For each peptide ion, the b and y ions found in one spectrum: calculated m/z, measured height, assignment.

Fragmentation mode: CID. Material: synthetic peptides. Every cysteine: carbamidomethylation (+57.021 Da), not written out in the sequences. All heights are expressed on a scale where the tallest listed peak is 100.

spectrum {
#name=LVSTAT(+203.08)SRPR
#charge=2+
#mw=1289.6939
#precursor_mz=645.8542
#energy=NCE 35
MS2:
213.160/24% (b2) | 272.172/75% (y2) | 300.192/5% (b3) | 401.239/3% (b4) | 410.220/2% (y5^2) | 428.273/10% (y3)
445.738/3% (y6^2) | 472.277/5% (b5) | 496.262/32% (y7^2) | 510.272/2% (b8^2) | 515.305/30% (y4) | 539.778/100% (y8^2)
558.798/7% (b9^2) | 589.312/29% (y9^2) | 819.432/27% (y5) | 890.469/26% (y6) | 991.517/10% (y7) | 1019.537/67% (b8)
1078.549/39% (y8) | 1116.589/8% (b9)
}

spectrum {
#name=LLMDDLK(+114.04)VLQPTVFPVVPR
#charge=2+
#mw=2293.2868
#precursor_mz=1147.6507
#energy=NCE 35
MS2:
371.240/2% (y3) | 470.309/1% (y4) | 473.243/1% (b4) | 567.361/27% (y5) | 570.332/4% (y10^2) | 588.270/3% (b5)
642.355/1% (b10^2) | 701.354/3% (b6) | 714.430/31% (y6) | 797.477/1% (y13^2) | 813.498/3% (y7) | 854.019/2% (y14^2)
911.533/3% (y15^2) | 913.000/1% (b15^2) | 914.546/4% (y8) | 943.492/13% (b7) | 969.046/2% (y16^2) | 1011.599/100% (y9)
1012.068/27% (b17^2) | 1034.567/4% (y17^2) | 1042.560/17% (b8) | 1091.109/8% (y18^2) | 1139.657/4% (y10) | 1155.644/5% (b9)
1252.741/32% (y11) | 1283.703/41% (b10) | 1351.810/22% (y12) | 1481.803/1% (b12) | 1580.872/14% (b13) | 1593.948/7% (y13)
1707.032/2% (y14) | 1727.940/12% (b14) | 1924.061/3% (b16)
}

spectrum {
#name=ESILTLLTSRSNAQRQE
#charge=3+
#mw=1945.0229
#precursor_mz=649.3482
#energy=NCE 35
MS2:
276.119/2% (y2) | 330.166/2% (b3) | 416.699/1% (y7^2) | 432.220/8% (y3) | 443.250/2% (b4) | 494.750/16% (y8^2)
538.266/20% (y9^2) | 544.298/2% (b5) | 557.827/4% (b10^2) | 560.279/16% (y4) | 588.789/50% (y10^2) | 601.343/4% (b11^2)
631.316/82% (y5) | 657.382/1% (b6) | 658.364/2% (b12^2) | 693.883/12% (b13^2) | 701.873/74% (y12^2) | 745.359/10% (y6)
752.397/100% (y13^2) | 757.912/1% (b14^2) | 770.466/4% (b7) | 808.939/36% (y14^2) | 832.391/12% (y7) | 835.963/5% (b15^2)
865.481/13% (y15^2) | 871.513/3% (b8) | 899.992/14% (b16^2) | 908.997/1% (y16^2)
}

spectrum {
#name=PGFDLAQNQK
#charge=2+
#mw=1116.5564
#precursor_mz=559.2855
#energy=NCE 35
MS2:
275.171/6% (y2) | 294.659/1% (y5^2) | 302.150/16% (b3) | 351.201/2% (y6^2) | 389.214/30% (y3) | 408.714/4% (y7^2)
417.177/100% (b4) | 482.248/13% (y8^2) | 510.759/8% (y9^2) | 517.273/40% (y4) | 530.261/47% (b5) | 588.310/100% (y5)
601.298/17% (b6) | 701.394/97% (y6) | 729.357/26% (b7) | 816.421/57% (y7) | 843.400/8% (b8) | 963.489/35% (y8)
971.458/15% (b9) | 1020.511/40% (y9)
}

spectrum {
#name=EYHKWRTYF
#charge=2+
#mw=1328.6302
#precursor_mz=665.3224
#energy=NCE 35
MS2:
279.637/2% (b4^2) | 293.653/3% (y4^2) | 329.150/4% (y2) | 372.677/7% (b5^2) | 386.692/2% (y5^2) | 430.197/29% (y3)
450.740/6% (y6^2) | 501.251/8% (b7^2) | 519.269/100% (y7^2) | 558.267/16% (b4) | 582.783/40% (b8^2) | 586.298/25% (y4)
600.801/53% (y8^2) | 744.346/4% (b5) | 772.378/89% (y5) | 900.473/48% (y6) | 1001.495/5% (b7) | 1037.532/5% (y7)
1164.558/1% (b8)
}

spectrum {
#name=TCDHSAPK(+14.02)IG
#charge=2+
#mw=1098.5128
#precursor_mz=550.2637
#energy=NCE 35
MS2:
189.123/2% (y2) | 262.086/14% (b2) | 293.682/3% (y6^2) | 331.234/9% (y3) | 336.624/1% (b6^2) | 362.211/47% (y7^2)
377.113/18% (b3) | 385.150/2% (b7^2) | 419.725/35% (y8^2) | 428.287/86% (y4) | 456.206/36% (b8^2) | 499.324/79% (y5)
512.748/73% (b9^2) | 514.171/38% (b4) | 586.356/100% (y6) | 601.203/28% (b5) | 672.241/61% (b6) | 723.415/50% (y7)
769.293/14% (b7) | 838.442/64% (y8) | 911.404/14% (b8) | 998.472/2% (y9)
}

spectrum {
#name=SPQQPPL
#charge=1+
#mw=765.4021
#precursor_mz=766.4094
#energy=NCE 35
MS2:
229.155/11% (y2) | 313.151/3% (b3) | 326.207/93% (y3) | 441.209/100% (b4) | 454.266/10% (y4) | 538.262/13% (b5)
582.325/7% (y5) | 635.315/5% (b6) | 679.377/2% (y6)
}

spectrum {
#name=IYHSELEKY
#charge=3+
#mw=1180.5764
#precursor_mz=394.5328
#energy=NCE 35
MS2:
182.081/6% (y1) | 277.155/2% (b2) | 310.176/2% (y2) | 315.648/4% (b5^2) | 372.190/3% (b6^2) | 384.692/10% (y6^2)
414.214/4% (b3) | 439.219/6% (y3) | 453.222/7% (y7^2) | 501.246/4% (b4) | 534.753/100% (y8^2) | 552.303/6% (y4)
630.288/3% (b5) | 768.377/3% (y6) | 872.415/1% (b7)
}

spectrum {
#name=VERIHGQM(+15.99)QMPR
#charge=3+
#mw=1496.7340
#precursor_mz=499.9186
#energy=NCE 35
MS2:
175.119/5% (y1) | 229.118/3% (b2) | 272.172/29% (y2) | 318.185/29% (b5^2) | 339.657/6% (y5^2) | 346.696/17% (b6^2)
385.219/16% (b3) | 403.212/21% (y3) | 410.725/70% (b7^2) | 432.197/14% (y7^2) | 484.243/33% (b8^2) | 531.271/33% (y4)
548.272/24% (b9^2) | 557.268/7% (y9^2) | 613.792/28% (b10^2) | 635.362/100% (b5) | 662.318/34% (b11^2) | 678.306/42% (y5)
692.384/13% (b6) | 699.840/36% (y11^2) | 806.365/5% (y6) | 820.442/7% (b7) | 863.386/19% (y7)
}